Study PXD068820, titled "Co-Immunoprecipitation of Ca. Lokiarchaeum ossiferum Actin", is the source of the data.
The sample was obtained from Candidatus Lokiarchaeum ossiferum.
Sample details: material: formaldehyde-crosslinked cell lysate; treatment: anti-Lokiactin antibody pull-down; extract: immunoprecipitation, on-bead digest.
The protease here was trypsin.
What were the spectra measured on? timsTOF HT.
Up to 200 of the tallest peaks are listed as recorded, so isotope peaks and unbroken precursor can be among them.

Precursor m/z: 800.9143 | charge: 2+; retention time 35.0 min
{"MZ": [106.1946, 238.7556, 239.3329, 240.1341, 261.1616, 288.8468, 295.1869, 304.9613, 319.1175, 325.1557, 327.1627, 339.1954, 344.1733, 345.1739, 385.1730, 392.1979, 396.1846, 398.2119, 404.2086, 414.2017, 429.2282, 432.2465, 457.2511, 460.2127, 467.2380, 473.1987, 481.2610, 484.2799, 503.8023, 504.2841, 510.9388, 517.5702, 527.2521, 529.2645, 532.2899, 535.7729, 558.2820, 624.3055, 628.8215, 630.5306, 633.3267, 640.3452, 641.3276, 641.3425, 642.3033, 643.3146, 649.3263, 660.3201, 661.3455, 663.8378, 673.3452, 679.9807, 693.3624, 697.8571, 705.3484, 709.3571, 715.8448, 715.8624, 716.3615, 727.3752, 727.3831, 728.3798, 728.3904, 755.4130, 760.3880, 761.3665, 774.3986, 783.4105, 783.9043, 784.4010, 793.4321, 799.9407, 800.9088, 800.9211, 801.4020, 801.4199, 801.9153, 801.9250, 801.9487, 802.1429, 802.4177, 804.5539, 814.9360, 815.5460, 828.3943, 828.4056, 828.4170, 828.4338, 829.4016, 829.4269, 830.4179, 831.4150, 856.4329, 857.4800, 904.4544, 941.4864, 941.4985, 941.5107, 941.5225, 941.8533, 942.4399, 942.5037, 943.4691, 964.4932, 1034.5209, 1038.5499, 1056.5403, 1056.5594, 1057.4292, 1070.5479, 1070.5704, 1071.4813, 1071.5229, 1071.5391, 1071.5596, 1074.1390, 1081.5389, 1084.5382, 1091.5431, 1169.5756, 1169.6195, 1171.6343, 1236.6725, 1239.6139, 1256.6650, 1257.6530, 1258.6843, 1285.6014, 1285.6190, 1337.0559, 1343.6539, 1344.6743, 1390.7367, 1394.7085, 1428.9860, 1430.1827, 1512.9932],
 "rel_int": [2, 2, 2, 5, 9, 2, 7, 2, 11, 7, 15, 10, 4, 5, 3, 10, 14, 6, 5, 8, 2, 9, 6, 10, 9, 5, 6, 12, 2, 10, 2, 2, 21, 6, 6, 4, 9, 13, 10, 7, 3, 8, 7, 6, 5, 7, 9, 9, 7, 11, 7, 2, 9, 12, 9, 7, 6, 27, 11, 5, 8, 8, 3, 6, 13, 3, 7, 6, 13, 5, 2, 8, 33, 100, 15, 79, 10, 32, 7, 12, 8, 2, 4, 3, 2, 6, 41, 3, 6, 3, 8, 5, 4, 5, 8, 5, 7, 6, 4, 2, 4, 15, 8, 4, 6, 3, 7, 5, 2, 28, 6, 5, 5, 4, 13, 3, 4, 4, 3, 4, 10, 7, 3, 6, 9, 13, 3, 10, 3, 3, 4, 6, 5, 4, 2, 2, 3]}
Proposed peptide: GISSSVELTSIEHNK
ID confidence: 99%
Mods: none; Theoretical neutral mass: 1599.8104 Da; Precursor mass error: +2.3 ppm; Stretches of unproven order: G1-I2, H13-K15
Identified fragments: {"240.1341": "b3-18", "327.1627": "b4-18", "345.1739": "b4", "398.2119": "y3", "414.2017": "b5-18", "527.2521": "y4", "535.7729": "y9(2+)", "628.8215": "y11(2+)", "640.3452": "y5", "641.3425": "y5 iso1", "642.3033": "b7-18", "660.3201": "b7", "663.8378": "y12-17(2+)", "709.3571": "y6-18", "715.8624": "y13(2+)", "716.3615": "y13(2+) iso1", "727.3752": "y6", "800.9088": "prec(2+)", "828.4170": "y7", "829.4269": "y7 iso1", "856.4329": "b9-18", "941.5107": "y8", "943.4691": "b10-18", "1056.5594": "b11-18", "1070.5479": "y9", "1169.6195": "y10", "1239.6139": "y11-17", "1256.6650": "y11", "1343.6539": "y12"}